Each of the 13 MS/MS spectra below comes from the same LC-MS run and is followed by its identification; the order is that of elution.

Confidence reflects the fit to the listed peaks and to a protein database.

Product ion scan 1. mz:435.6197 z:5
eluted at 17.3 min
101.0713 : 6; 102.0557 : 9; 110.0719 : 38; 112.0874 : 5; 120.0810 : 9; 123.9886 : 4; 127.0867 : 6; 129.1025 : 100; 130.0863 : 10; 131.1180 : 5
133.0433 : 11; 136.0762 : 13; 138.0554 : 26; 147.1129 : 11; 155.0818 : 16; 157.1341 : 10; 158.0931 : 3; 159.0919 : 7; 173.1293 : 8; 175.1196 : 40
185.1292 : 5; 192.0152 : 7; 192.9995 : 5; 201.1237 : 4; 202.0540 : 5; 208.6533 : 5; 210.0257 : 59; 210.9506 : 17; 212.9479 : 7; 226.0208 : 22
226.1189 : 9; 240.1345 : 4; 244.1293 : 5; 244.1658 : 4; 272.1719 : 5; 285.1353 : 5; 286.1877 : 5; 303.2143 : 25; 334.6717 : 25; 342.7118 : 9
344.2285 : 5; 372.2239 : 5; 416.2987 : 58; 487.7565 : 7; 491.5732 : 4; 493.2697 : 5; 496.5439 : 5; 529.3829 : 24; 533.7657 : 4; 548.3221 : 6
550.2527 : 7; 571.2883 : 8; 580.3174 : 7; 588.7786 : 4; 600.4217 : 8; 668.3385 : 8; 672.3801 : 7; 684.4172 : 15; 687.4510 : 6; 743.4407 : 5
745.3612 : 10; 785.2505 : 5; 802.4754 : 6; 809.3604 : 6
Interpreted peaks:
175.12  y1
303.21  y2
416.30  y3
208.65  y3++
529.38  y4
600.42  y5
687.45  y6
344.23  y6++
802.48  y7
496.54  b13+++
158.09  y1-NH3
286.19  y2-NH3
155.08  b2-CH4SO
372.22  internal-KDK
102.06  imm. E
110.07  imm. H
112.09  imm. R-NH3
133.04  imm. C(cam)
Peptide matches:
* AM[+15.9949]KDKLGADHC[+57.0215]EDSAILKR: strong
Explained intensity: 34%; Stretches of unproven order: A1-E12

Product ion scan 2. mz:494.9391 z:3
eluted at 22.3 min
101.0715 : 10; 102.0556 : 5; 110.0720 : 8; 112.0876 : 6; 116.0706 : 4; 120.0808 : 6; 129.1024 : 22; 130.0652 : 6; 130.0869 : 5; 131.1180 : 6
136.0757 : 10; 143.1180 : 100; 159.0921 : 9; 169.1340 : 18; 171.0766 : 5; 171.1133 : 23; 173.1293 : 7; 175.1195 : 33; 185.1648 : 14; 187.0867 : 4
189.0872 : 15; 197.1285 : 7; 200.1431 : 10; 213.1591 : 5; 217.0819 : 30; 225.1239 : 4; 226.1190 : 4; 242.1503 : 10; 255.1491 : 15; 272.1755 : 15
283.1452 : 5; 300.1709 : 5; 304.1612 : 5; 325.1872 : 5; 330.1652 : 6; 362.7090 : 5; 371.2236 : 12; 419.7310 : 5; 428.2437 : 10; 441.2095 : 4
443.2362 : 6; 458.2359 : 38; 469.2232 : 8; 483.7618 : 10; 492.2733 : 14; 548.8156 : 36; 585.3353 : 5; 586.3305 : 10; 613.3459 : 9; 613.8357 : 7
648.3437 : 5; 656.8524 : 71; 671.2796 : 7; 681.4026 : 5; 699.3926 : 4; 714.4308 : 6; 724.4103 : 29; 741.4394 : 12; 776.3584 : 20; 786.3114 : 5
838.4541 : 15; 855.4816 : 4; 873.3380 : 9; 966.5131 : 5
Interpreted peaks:
175.12  y1
304.16  y2
741.44  y6
371.22  y6++
855.48  y7
428.24  y7++
492.27  y8++
548.82  y9++
656.85  y11++
171.11  b2
443.24  y3-NH3
724.41  y6-NH3
362.71  y6-NH3++
838.45  y7-NH3
419.73  y7-NH3++
966.51  y8-NH3
483.76  y8-NH3++
648.34  y11-NH3++
143.12  a2
189.09  internal-SE-CO
217.08  internal-SE
242.15  internal-LQ
330.17  internal-SEL
101.07  imm. Q
102.06  imm. E
112.09  imm. R-NH3
Peptide matches:
* AVSELQNPAIRER: very strong
Explained intensity: 59%; Stretches of unproven order: A1-V2, S3-E4, P8-R11

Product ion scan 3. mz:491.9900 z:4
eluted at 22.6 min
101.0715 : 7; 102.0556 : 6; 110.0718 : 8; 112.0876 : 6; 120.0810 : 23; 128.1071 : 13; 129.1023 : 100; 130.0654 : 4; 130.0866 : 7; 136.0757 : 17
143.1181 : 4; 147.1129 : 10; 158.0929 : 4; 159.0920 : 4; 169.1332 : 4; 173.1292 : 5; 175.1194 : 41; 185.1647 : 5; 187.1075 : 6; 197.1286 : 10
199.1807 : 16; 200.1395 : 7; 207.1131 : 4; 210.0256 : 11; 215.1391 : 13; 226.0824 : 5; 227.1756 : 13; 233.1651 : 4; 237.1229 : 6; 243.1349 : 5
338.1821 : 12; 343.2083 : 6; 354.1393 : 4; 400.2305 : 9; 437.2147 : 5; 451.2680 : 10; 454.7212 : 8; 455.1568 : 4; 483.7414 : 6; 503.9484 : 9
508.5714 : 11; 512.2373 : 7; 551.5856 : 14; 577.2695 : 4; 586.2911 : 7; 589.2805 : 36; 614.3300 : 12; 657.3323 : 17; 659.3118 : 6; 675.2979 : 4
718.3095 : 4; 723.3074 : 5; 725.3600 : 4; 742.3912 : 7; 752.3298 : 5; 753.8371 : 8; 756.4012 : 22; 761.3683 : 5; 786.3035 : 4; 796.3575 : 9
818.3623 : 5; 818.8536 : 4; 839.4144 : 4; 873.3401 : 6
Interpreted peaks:
175.12  y1
437.21  y3
752.33  y5
454.72  y6++
512.24  y7++
508.57  y12+++
551.59  y13+++
589.28  y14+++
200.14  b2
158.09  y1-NH3
753.84  y12-NH3++
818.36  y13-NH3++
102.06  imm. E
112.09  imm. R-NH3
120.08  imm. F
159.09  imm. W
Peptide matches:
* AKIEASGREDRWEFDR: strong
Explained intensity: 29%; Stretches of unproven order: A1-K2, A5-E9, W12-E13, F14-D15
Another precursor seems to contribute: ILVAADQPR (2+), giving b2 227.18, y3 400.23, y5 586.29, y6 657.33, y7 756.40

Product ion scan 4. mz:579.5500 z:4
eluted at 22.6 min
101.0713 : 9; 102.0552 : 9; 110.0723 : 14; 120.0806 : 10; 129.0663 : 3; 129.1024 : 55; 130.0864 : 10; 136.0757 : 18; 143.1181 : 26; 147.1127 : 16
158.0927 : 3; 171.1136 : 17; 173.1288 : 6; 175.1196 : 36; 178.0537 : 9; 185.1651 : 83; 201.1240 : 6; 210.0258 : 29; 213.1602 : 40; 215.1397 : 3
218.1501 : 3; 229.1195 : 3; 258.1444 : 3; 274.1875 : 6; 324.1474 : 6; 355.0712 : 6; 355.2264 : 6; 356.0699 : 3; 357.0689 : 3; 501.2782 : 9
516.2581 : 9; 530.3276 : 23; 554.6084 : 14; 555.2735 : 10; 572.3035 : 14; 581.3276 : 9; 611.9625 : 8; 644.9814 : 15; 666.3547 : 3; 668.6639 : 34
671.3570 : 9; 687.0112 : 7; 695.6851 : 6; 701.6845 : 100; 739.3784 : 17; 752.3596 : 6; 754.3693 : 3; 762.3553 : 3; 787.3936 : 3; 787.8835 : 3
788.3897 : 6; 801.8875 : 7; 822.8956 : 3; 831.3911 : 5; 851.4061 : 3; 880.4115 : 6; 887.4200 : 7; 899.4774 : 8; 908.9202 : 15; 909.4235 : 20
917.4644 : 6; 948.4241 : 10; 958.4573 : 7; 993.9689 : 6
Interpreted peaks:
175.12  y1
501.28  y4
762.36  y6
948.42  y8
554.61  y14+++
611.96  y16+++
644.98  y17+++
668.66  y18+++
701.68  y19+++
739.38  y20+++
213.16  b2
158.09  y1-NH3
822.90  y14-NH3++
880.41  y15-NH3++
908.92  y16-NH3++
958.46  y17-NH3++
993.97  y18-NH3++
185.17  a2
143.12  internal-VA-CO
171.11  internal-VA
101.07  imm. Q
102.06  imm. E
909.42  y16-NH3++ isotope
Peptide matches:
* VIVAVGDRSSNLRGEC[+57.0215]TPTQR: very strong
Explained intensity: 57%; Stretches of unproven order: G6-D7, R8-R13, G14-E15, C16-T17, P18-Q20

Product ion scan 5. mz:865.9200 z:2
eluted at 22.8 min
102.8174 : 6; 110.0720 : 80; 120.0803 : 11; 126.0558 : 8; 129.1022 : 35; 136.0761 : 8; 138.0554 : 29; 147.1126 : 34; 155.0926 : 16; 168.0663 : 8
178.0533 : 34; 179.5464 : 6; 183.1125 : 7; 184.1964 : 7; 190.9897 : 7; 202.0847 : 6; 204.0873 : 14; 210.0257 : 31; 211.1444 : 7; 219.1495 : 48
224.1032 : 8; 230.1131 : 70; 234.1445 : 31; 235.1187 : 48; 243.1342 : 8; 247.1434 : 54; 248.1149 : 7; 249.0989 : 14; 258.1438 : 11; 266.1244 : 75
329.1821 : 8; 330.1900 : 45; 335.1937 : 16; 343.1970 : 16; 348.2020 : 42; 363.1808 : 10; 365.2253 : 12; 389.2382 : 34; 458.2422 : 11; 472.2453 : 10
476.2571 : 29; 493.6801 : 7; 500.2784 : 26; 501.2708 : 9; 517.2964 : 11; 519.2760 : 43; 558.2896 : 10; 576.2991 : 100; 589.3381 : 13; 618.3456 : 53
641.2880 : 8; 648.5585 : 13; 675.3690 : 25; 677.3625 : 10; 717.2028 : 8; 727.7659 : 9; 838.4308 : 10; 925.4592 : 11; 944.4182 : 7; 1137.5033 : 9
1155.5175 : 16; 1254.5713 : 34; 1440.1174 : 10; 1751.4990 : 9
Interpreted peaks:
147.11  y1
234.14  y2
335.19  y3
519.28  y5
576.30  y6
675.37  y7
838.43  y8
925.46  y9
1155.52  y11
1254.57  y12
211.14  b2
348.20  b3
476.26  b4
129.10  y1-H2O
501.27  y5-H2O
558.29  y6-H2O
330.19  b3-H2O
235.12  internal-PH
266.12  internal-HQ
110.07  imm. H
136.08  imm. Y
Peptide matches:
* LPHQVDDSYVGPSTSK with an M+1 precursor: strong
Explained intensity: 50%; Stretches of unproven order: L1-P2, P12-S13

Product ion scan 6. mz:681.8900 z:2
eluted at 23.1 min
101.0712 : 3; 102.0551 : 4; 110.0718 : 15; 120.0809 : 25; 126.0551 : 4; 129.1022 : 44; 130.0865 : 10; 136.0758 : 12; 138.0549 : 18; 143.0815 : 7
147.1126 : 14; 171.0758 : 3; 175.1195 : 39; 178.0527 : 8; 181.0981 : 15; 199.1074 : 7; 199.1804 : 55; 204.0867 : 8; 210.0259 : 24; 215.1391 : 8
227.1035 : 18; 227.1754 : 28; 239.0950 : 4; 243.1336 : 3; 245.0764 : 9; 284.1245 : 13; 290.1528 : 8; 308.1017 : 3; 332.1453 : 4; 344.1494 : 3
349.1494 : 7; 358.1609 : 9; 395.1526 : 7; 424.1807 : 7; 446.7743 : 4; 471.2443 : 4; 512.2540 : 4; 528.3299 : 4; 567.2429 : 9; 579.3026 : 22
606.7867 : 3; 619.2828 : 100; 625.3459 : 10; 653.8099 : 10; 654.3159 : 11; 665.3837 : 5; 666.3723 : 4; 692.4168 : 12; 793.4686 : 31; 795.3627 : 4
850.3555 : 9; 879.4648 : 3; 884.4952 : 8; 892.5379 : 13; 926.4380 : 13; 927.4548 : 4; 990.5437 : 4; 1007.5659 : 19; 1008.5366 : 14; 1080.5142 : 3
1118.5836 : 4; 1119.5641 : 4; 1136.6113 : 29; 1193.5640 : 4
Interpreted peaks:
147.11  y1
692.42  y5
793.47  y6
892.54  y7
446.77  y7++
1007.57  y8
1136.61  y9
625.35  y10++
227.18  b2
471.24  b4
129.10  y1-H2O
130.09  y1-NH3
528.33  y4-NH3
990.54  y8-NH3
1118.58  y9-H2O
199.18  a2
358.16  internal-LED
102.06  imm. E
120.08  imm. F
Peptide matches:
* LLEDVTFNKRK: very strong
Explained intensity: 40%; Stretches of unproven order: F7-R10

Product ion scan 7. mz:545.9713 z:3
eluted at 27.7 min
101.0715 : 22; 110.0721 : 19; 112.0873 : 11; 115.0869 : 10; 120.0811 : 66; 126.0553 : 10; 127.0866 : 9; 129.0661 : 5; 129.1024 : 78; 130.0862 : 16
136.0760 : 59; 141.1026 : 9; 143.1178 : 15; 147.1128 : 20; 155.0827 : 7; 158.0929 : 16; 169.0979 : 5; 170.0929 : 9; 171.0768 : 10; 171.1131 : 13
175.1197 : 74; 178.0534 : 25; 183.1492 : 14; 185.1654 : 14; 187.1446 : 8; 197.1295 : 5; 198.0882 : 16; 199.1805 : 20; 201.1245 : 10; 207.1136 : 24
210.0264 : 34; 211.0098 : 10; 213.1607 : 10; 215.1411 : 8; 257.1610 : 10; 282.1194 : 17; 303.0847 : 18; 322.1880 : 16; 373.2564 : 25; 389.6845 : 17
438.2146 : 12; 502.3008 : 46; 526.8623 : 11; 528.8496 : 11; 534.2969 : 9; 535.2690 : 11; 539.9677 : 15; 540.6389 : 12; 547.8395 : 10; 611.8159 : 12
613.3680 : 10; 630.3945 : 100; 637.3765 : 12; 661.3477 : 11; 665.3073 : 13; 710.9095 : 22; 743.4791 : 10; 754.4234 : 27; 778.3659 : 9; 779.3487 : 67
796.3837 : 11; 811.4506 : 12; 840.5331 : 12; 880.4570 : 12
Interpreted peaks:
175.12  y1
373.26  y3
502.30  y4
630.39  y5
743.48  y6
840.53  y7
637.38  y10++
710.91  y11++
754.42  y12++
796.38  b6
158.09  y1-NH3
257.16  y2-NH3
613.37  y5-NH3
198.09  b2-H2O
665.31  b5-NH3
778.37  b6-H2O
779.35  b6-NH3
389.68  b6-H2O++
438.21  b7-H2O++
101.07  a1
539.97  precursor-H2O+++
112.09  imm. R-NH3
120.08  imm. F
136.08  imm. Y
Peptide matches:
* QSFYRNPIKEVVR: very strong
Explained intensity: 54%; Stretches of unproven order: Y4-N6

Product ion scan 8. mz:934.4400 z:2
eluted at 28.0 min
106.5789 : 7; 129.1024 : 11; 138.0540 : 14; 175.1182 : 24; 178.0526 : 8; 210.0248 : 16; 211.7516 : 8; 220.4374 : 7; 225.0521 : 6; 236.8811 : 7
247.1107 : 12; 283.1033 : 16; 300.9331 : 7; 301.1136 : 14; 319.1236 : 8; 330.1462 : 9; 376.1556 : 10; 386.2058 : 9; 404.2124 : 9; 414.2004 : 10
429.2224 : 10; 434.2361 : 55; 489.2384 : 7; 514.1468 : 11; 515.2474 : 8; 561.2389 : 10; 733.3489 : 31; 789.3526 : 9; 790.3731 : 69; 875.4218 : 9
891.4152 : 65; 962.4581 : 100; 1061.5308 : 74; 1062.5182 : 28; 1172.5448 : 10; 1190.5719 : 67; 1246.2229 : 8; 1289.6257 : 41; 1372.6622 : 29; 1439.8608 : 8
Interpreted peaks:
175.12  y1
434.24  y4
733.35  y7
790.37  y8
891.42  y9
962.46  y10
1061.53  y11
1190.57  y12
1289.63  y13
319.12  b4
1172.54  y12-H2O
301.11  b4-H2O
414.20  b5-H2O
515.25  b6-CH4SO
561.24  b6-H2O
789.35  b8-H2O
247.11  internal-M[+15.9949]V
376.16  internal-M[+15.9949]VE
489.24  internal-IM[+15.9949]VE
Peptide matches:
* SGSSIM[+15.9949]VEVATGPSDSATR: very strong
Explained intensity: 72%; Stretches of unproven order: S1-S4, I5-M6, P13-D15, S16-T18

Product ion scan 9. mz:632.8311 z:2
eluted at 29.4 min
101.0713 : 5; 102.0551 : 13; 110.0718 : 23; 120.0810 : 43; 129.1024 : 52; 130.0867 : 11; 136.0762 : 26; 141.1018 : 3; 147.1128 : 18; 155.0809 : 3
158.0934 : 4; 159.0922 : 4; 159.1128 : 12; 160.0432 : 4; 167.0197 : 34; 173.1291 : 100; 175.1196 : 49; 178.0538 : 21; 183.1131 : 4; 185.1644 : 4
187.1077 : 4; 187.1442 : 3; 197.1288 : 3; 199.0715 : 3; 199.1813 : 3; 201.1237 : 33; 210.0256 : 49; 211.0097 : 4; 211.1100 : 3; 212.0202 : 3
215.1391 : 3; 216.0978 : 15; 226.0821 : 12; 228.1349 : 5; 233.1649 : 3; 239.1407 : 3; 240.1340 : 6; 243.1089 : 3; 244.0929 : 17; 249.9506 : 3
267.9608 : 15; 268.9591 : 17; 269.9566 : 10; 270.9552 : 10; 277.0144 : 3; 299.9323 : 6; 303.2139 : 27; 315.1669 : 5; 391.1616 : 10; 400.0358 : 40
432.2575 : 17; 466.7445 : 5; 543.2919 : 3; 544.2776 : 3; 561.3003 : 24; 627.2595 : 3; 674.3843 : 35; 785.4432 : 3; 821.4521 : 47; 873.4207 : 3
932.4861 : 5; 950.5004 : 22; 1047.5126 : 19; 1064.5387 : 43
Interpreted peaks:
175.12  y1
303.21  y2
432.26  y3
561.30  y4
674.38  y5
821.45  y6
950.50  y7
1064.54  y8
201.12  b2
315.17  b3
158.09  y1-NH3
543.29  y4-H2O
544.28  y4-NH3
932.49  y7-H2O
466.74  y7-H2O++
1047.51  y8-NH3
183.11  b2-H2O
173.13  a2
216.10  internal-NE-CO
226.08  internal-NE-H2O
228.13  internal-LN
244.09  internal-NE
391.16  internal-NEF
102.06  imm. E
120.08  imm. F
Peptide matches:
* SLNEFLEEKR: very strong
Explained intensity: 57%; Stretches of unproven order: S1-L2

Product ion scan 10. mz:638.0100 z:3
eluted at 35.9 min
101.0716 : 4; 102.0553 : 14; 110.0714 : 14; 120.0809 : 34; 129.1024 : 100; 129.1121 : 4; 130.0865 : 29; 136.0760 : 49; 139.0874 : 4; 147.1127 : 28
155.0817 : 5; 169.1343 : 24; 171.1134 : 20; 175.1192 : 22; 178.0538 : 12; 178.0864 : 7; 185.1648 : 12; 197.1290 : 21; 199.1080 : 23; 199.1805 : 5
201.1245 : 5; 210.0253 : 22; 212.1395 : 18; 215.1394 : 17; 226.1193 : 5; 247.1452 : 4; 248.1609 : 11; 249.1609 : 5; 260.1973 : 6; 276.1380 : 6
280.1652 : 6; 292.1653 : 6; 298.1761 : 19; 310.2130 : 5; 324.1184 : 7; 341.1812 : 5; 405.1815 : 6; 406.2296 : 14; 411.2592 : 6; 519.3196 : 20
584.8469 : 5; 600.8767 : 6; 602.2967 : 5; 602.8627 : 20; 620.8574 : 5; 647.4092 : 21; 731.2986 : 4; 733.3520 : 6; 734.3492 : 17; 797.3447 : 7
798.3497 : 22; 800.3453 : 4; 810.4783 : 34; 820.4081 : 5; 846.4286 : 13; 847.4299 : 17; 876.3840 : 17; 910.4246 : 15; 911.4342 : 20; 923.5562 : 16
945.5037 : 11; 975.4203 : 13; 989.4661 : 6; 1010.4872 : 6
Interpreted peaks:
147.11  y1
248.16  y2
406.23  y4
519.32  y5
647.41  y6
810.48  y7
923.56  y8
276.14  b2
405.18  b3
876.38  b7
989.47  b8
129.10  y1-H2O
130.09  y1-NH3
212.14  b2-CH4SO
341.18  b3-CH4SO
102.06  imm. E
136.08  imm. Y
Peptide matches:
* M[+15.9949]KELEDNLLYKLSATK: very strong
Explained intensity: 43%; Stretches of unproven order: M1-K2, L4-N7, S13-A14

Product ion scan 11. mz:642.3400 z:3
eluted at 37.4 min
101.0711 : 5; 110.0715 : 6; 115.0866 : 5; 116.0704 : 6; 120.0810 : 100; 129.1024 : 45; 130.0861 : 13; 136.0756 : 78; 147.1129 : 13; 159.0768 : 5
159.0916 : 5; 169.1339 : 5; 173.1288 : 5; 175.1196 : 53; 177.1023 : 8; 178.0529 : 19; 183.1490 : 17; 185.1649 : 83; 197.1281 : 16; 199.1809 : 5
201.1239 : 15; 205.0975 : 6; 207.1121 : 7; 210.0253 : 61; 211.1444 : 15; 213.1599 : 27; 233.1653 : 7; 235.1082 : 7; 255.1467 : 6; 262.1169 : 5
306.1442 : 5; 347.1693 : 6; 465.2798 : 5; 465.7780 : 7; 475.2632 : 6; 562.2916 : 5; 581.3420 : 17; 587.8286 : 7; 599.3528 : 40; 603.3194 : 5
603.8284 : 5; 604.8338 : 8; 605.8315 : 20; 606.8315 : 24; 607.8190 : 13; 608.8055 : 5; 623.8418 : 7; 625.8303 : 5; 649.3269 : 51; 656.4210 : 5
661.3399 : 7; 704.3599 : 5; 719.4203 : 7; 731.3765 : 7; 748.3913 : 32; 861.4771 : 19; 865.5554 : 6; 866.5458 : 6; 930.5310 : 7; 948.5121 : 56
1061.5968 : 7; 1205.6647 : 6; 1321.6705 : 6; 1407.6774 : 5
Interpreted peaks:
175.12  y1
347.17  y3
475.26  y4
562.29  y5
649.33  y6
748.39  y7
861.48  y8
948.51  y9
1061.60  y10
1205.66  y12
603.32  y12++
704.36  y14++
213.16  b2
731.38  y7-NH3
185.16  a2
159.08  internal-TG
173.13  internal-VT-CO
177.10  internal-GF-CO
201.12  internal-VT
205.10  internal-GF
207.11  internal-FS-CO
235.11  internal-FS
306.14  internal-TGF
120.08  imm. F
Peptide matches:
* LVTGFSN[+0.9840]GSISLVSSKGDR: very strong
Explained intensity: 49%; Stretches of unproven order: L1-V2, T3-F5, S6-N7, G8-S9, G17-D18

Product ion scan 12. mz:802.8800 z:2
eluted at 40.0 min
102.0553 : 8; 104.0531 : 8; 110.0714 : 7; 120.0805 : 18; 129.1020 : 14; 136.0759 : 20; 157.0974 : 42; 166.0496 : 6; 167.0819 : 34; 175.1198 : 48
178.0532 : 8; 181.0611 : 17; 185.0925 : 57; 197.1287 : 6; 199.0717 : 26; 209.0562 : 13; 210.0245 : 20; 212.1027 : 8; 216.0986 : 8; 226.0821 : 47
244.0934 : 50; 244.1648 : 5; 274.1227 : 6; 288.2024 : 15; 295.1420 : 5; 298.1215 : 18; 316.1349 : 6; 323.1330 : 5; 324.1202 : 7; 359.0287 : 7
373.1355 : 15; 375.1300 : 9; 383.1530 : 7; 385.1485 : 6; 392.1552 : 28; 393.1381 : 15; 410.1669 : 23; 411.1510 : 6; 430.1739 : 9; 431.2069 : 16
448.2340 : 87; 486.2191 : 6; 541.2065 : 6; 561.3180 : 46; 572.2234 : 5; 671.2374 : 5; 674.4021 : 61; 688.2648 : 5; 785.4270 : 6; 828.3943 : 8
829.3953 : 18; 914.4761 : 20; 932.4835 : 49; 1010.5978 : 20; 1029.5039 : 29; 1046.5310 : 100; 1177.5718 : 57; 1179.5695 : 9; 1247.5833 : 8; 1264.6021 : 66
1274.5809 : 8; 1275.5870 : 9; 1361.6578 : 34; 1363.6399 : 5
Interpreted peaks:
175.12  y1
288.20  y2
448.23  y3
561.32  y4
674.40  y5
932.48  y7
1046.53  y8
1177.57  y9
1264.60  y10
1361.66  y11
244.09  b2
431.21  y3-NH3
785.43  y6-H2O
914.48  y7-H2O
1029.50  y8-NH3
1247.58  y10-NH3
226.08  b2-H2O
323.13  b3-H2O
324.12  b3-NH3
410.17  b4-H2O
411.15  b4-NH3
541.21  b5-H2O
102.06  a1
216.10  a2
157.10  internal-PS-CO
167.08  internal-PS-H2O
185.09  internal-PS
212.10  internal-NP
274.12  internal-IC[+57.0215]
298.12  internal-PSM-H2O
316.13  internal-PSM
373.14  internal-NEE
430.17  internal-NPSM
486.22  internal-NEEL
688.26  internal-PSMNEE
104.05  imm. M
Peptide matches:
* ENPSMNEELIC[+57.0215]LR: strong
Explained intensity: 76%; Stretches of unproven order: E1-N2

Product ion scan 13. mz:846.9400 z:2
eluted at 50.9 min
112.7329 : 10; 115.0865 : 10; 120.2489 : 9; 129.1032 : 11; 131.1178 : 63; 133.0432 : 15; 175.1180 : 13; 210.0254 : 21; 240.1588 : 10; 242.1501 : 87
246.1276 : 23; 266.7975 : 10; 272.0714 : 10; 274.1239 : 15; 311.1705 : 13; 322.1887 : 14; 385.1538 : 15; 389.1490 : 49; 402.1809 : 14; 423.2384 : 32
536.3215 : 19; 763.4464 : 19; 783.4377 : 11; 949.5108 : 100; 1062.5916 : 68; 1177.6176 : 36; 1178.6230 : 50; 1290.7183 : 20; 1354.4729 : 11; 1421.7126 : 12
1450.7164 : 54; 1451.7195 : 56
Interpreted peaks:
175.12  y1
322.19  y2
423.24  y3
536.32  y4
763.45  y6
949.51  y8
1062.59  y9
1177.62  y10
1290.72  y11
1450.72  y12
242.15  b2
402.18  b3
385.15  b3-NH3
246.13  internal-C[+57.0215]L-CO
274.12  internal-C[+57.0215]L
389.15  internal-C[+57.0215]LD
133.04  imm. C(cam)
1178.62  y10 isotope
1451.72  y12 isotope
Peptide matches:
* IQC[+57.0215]LDLGEQVLTFR with an M+1 precursor: strong
Explained intensity: 78%; Stretches of unproven order: I1-Q2, G7-E8, Q9-V10

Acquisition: The material is from Homo sapiens. Conditions of this sample: material: ejaculated spermatozoa. Proteolytic enzyme: trypsin. Dissociation method: HCD.